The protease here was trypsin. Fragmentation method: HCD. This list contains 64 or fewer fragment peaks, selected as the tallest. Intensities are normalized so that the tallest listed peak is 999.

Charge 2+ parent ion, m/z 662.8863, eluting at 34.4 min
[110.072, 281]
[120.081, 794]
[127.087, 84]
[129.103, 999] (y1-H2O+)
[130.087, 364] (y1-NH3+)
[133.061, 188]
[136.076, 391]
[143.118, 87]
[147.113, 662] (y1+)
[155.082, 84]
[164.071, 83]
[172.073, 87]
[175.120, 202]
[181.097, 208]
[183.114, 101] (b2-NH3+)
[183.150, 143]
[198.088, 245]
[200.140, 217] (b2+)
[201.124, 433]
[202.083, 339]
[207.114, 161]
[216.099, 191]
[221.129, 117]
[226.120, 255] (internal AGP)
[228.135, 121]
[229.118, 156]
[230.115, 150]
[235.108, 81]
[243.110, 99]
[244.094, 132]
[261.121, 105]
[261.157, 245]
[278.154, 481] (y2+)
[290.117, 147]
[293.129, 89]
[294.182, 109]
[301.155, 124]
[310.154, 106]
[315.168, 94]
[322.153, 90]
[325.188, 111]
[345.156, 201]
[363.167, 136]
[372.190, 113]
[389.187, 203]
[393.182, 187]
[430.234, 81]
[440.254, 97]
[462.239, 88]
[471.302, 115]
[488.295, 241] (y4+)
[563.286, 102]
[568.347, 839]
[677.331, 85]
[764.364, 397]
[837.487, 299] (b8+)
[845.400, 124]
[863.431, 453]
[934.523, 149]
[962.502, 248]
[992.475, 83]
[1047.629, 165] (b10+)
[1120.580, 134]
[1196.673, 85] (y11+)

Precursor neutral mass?
From (m/z − 1.00728) × 2 we get 1323.758 Da.

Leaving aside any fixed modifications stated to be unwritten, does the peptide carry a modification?
None.

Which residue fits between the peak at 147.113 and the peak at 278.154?
Taking the difference yields 131.041, in agreement with methionine (M), residue mass 131.040.

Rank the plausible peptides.
KAGPQLLEPIMK
Probability correct: 99%
Further peaks fit a co-eluting peptide: FSQVVSNAVDMK (2+), giving b2+ 235.108, b3+ 363.167, y3+ 393.182, b4+ 462.239, y5+ 563.286, y6+ 677.331, y7+ 764.364, y8+ 863.431, y9+ 962.502